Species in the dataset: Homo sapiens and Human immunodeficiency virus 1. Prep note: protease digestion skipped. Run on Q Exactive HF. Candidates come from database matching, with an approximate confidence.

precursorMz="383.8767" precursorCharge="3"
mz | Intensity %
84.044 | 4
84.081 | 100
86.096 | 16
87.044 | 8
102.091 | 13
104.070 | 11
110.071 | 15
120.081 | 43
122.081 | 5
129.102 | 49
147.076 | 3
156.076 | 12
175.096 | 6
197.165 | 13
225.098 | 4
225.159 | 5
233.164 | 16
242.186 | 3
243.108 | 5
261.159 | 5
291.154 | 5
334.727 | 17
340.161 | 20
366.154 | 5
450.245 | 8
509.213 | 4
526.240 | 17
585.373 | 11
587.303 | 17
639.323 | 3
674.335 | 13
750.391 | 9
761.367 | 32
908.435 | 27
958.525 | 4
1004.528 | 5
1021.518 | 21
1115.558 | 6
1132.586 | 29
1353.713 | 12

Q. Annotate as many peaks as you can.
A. 84.081 -> imm. K-NH3; 120.081 -> imm. F; 761.367 -> y6; 908.435 -> y7; 1021.518 -> y8; 587.303 -> y4; 86.096 -> imm. L/I; 110.071 -> imm. H; 674.335 -> y5; 450.245 -> y3; 225.159 -> b2-NH3; 84.044 -> imm. Q-NH3; 147.076 -> y1; 242.186 -> b2

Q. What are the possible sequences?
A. KLFSSHRFQ
Match confidence: firm

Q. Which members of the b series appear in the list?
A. b2.